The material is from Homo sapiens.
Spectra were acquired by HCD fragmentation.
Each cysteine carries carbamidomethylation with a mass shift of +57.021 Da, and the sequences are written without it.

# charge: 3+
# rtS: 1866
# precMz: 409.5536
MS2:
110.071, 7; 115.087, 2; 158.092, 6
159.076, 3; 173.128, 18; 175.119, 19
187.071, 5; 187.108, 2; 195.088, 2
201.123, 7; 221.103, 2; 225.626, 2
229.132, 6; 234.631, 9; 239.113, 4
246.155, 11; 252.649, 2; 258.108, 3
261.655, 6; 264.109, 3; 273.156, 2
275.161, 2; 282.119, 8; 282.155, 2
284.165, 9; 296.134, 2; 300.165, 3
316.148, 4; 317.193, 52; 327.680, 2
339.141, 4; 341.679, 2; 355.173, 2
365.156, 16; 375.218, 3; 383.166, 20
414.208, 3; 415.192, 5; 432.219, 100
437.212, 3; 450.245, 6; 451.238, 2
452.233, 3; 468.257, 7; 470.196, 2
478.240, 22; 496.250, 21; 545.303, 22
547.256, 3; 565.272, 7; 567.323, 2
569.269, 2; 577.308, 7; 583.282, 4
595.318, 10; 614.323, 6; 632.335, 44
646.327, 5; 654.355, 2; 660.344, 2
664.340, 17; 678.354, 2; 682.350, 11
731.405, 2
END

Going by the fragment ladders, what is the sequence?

The precursor has m/z 409.5536 and charge 3+, which gives a neutral mass of 1225.639 Da.

With water plus a proton (19.018) as the starting point, the y ladder from the C-terminus reads:
y1 175.119: +156.101 = R
y2 246.155: +71.036 = A
y3 317.193: +71.038 = A
y4 432.219: +115.026 = D
y5 545.303: +113.084 = L/I
y6 632.335: +87.032 = S
y7 731.405: +99.070 = V
Subtract the last y ion from the whole peptide (MH+): 495.24 = a gap of unknown composition

Starting from a proton (1.007), the b series reads from the N-terminus:
b(n) 282.119: +281.112 = a gap of unknown composition
b(n) 383.166: +101.047 = T
b(n) 496.250: +113.084 = L/I
b(n) 595.318: +99.068 = V
b(n) 682.350: +87.032 = S

So far the sequence reads <gap 281.112>TLVSLDAAR, with masses in place of the unread parts. Each L may be isoleucine.

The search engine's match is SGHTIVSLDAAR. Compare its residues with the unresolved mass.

The gap of 281.112 is SGH, calculated 281.112.
Peptide mass: 1225.641 Da (calculated).

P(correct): 99%
Fragment assignments:
  432.22 y4
  317.19 y3
  632.34 y6
  545.30 y5
  478.24 b5-H2O
  496.25 b5
  383.17 b4
  175.12 y1
  173.13 SL-CO internal
  664.34 b7-H2O
  365.16 b4-H2O
  246.16 y2
  682.35 b7
  595.32 b6
  282.12 b3
  468.26 a5
  110.07 imm(H)
  577.31 b6-H2O
  201.12 SL internal
  229.13 y2-NH3
  614.32 y6-H2O
  158.09 y1-NH3
  415.19 y4-NH3
  187.07 DA internal
  239.11 HT internal
  316.15 SLD internal
  159.08 DA-CO internal
  264.11 b3-H2O
  300.17 y3-NH3
  414.21 y4-H2O
  258.11 DAA internal
  341.68 b7++
  221.10 HT-H2O internal
  195.09 GH internal
  654.36 a7
  355.17 a4
  187.11 VS internal
  567.32 a6
  731.41 y7
  273.16 y5++
  296.13 GHT internal